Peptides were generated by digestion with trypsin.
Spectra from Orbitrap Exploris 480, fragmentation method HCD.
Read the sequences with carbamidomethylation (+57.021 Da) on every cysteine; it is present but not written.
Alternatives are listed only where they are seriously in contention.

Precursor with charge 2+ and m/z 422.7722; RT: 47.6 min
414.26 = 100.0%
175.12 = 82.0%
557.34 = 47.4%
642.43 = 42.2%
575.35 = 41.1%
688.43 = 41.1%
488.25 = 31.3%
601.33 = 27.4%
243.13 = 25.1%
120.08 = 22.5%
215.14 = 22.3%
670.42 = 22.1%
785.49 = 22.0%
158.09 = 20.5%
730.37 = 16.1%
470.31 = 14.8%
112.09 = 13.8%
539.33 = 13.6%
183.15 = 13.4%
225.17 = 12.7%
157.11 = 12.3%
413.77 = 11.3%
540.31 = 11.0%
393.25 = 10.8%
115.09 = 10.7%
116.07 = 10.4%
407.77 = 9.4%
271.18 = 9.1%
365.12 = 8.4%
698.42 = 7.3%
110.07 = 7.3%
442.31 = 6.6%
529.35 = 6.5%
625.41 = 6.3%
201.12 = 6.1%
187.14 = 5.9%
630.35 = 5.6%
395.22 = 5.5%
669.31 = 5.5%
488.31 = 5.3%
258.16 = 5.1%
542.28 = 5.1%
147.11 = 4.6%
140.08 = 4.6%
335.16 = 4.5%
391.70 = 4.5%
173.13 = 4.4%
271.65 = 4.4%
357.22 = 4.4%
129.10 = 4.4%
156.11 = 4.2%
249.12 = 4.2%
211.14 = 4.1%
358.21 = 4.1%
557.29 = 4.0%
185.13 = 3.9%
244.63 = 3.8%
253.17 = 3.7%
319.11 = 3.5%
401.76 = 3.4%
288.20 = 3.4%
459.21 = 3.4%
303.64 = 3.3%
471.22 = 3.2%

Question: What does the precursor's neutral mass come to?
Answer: Subtract 1.00728 from the m/z and multiply the result by 2: 843.530 Da.

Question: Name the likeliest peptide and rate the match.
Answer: RISLSIR
Probability: 99%

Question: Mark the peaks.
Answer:
| m/z | ion |
|---|---|
| 112.09 | imm. R-NH3 |
| 157.11 | y1-H2O |
| 158.09 | y1-NH3 |
| 173.13 | int IS-CO |
| 175.12 | y1 |
| 201.12 | int IS |
| 253.17 | b2-NH3 |
| 271.18 | y2-NH3 |
| 288.20 | y2 |
| 357.22 | b3 |
| 358.21 | y3-NH3 |
| 413.77 | parent-H2O++ |
| 414.26 | parent-NH3++ |
| 442.31 | a4 |
| 470.31 | b4 |
| 488.31 | y4 |
| 529.35 | a5 |
| 539.33 | b5-H2O |
| 540.31 | b5-NH3 |
| 557.34 | b5 |
| 575.35 | y5 |
| 642.43 | a6 |
| 670.42 | b6 |
| 688.43 | y6 |

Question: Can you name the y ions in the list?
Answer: y1, y2, y4, y5 and y6.

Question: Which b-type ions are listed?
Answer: b3, b4, b5 and b6.

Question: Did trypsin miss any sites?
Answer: 1, C-terminal to R1.